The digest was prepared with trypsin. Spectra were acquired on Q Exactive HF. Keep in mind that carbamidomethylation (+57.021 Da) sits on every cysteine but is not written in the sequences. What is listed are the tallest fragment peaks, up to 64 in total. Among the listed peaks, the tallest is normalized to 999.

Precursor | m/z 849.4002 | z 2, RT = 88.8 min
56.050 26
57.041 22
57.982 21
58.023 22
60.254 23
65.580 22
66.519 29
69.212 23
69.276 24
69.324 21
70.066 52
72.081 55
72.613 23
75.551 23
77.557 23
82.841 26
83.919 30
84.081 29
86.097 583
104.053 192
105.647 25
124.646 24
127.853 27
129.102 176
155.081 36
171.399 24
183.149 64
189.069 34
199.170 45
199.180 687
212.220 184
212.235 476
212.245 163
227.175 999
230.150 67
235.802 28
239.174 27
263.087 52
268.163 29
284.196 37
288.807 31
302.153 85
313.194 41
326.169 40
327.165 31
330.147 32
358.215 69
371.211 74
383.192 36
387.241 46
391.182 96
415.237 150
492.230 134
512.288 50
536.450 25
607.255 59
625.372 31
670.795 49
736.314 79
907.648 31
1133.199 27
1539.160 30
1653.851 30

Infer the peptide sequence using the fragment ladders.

For the precursor at m/z 849.4002 in charge state 2+, the neutral mass is 1696.786 Da.

y ions: C-terminus first, starting mass water plus a proton (19.018):
y2 263.087: +244.069 = a mass that would fit D + E, or M(+15.99) + P
y3 391.182: +128.095 = K
y4 492.230: +101.048 = T
y5 607.255: +115.025 = D
Last y -> MH+ (whole peptide): 1090.54 = a stretch that the mass alone does not identify

b series, read from the N-terminus, starting from a proton (1.007):
b2 227.175: +226.168 = tentatively L/I + L/I
b3 358.215: +131.040 = M
b4 415.237: +57.022 = G
b5 512.288: +97.051 = P
b6 625.372: +113.084 = L/I

Between the cleavages of b 625.372 and y 607.255, by the precursor mass: 466.17 = a stretch that the mass alone does not identify

Sequence with mass gaps: [gap 226.168]MGPL[gap 466.17]DTK[gap 244.069]. L = Leu or Ile.

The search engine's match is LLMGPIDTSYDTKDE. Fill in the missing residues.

226.168 = LL (calculated 226.168)
466.17 = DTSY (calculated 466.170)
244.069 = DE (calculated 244.070)
Its calculated mass is 1696.787 Da, and the precursor gives 1696.786.

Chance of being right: 99%
Annotated peaks: 70.066 = immonium P, 84.081 = immonium K-NH3, 86.097 = immonium L/I, 104.053 = immonium M, 155.081 = int(GP), 189.069 = int(MG), 199.180 = a2, 227.175 = b2, 230.150 = int(TK), 263.087 = y2, 268.163 = int(GPI), 302.153 = int(LMG), 326.169 = int(PID), 358.215 = b3, 383.192 = int(GPID), 387.241 = a4, 391.182 = y3, 415.237 = b4, 492.230 = y4, 512.288 = b5, 607.255 = y5, 625.372 = b6, 670.795 = y12++, 736.314 = y13++